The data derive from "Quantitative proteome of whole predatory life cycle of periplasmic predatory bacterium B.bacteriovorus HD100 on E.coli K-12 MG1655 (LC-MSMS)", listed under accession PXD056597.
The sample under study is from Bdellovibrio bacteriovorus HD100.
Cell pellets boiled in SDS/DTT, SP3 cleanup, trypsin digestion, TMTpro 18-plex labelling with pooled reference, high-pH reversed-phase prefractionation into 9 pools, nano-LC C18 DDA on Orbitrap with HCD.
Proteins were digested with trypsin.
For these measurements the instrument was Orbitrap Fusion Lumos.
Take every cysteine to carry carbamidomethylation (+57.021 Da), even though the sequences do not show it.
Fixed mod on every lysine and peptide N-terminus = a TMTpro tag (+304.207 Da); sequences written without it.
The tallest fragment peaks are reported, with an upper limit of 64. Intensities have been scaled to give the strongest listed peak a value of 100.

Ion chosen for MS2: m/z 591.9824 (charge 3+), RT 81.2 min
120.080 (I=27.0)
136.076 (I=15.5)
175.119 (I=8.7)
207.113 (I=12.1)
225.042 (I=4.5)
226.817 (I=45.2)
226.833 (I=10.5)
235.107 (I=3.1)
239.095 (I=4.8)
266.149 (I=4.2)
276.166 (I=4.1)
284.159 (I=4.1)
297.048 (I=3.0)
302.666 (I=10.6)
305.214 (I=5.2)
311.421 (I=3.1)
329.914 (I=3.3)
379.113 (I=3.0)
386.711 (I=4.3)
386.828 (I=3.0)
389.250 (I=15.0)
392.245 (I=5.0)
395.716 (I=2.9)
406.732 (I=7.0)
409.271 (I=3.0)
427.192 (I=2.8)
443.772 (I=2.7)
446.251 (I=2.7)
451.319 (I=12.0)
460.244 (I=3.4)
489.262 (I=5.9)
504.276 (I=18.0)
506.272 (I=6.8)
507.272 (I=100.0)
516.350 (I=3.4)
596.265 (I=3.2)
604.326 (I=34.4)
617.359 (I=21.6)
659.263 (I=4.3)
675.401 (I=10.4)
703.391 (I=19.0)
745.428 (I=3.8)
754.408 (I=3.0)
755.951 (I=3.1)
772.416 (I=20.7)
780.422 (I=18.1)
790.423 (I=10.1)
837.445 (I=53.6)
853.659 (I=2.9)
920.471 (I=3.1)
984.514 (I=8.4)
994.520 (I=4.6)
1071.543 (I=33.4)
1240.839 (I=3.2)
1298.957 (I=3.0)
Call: SDPVSFGYLDLTR, very high, 99%
Formula: C74[13C]7H125N17[15N]2O25
Calculated mass: 1772.9270 Da
Mass error: -0.9 ppm
Protein: Cis/trans isomerase (cti, Q6MMH8)
Organism: Bdellovibrio bacteriovorus
Neutral mass: 1772.925 Da
Order taken from the database: none
Marked peaks:
120.080 (I=27.0) imm F
136.076 (I=15.5) imm Y
175.119 (I=8.7) y1
207.113 (I=12.1) int. SF-CO
225.042 (I=4.5) n/a
226.817 (I=45.2) n/a
226.833 (I=10.5) n/a
235.107 (I=3.1) int. SF
239.095 (I=4.8) n/a
266.149 (I=4.2) int. PVS-H2O
276.166 (I=4.1) y2
284.159 (I=4.1) int. PVS
297.048 (I=3.0) n/a
302.666 (I=10.6) n/a
305.214 (I=5.2) intact tag
311.421 (I=3.1) n/a
329.914 (I=3.3) n/a
379.113 (I=3.0) n/a
386.711 (I=4.3) n/a
386.828 (I=3.0) n/a
389.250 (I=15.0) y3
392.245 (I=5.0) b1
395.716 (I=2.9) n/a
406.732 (I=7.0) n/a
409.271 (I=3.0) n/a
427.192 (I=2.8) n/a
443.772 (I=2.7) n/a
446.251 (I=2.7) n/a
451.319 (I=12.0) n/a
460.244 (I=3.4) n/a
489.262 (I=5.9) b2-H2O
504.276 (I=18.0) y4
506.272 (I=6.8) n/a
507.272 (I=100.0) b2
516.350 (I=3.4) n/a
596.265 (I=3.2) n/a
604.326 (I=34.4) b3
617.359 (I=21.6) y5
659.263 (I=4.3) n/a
675.401 (I=10.4) a4
703.391 (I=19.0) b4
745.428 (I=3.8) n/a
754.408 (I=3.0) n/a
755.951 (I=3.1) n/a
772.416 (I=20.7) b5-H2O
780.422 (I=18.1) y6
790.423 (I=10.1) b5
837.445 (I=53.6) y7
853.659 (I=2.9) n/a
920.471 (I=3.1) n/a
984.514 (I=8.4) y8
994.520 (I=4.6) b7
1071.543 (I=33.4) y9
1240.839 (I=3.2) n/a
1298.957 (I=3.0) n/a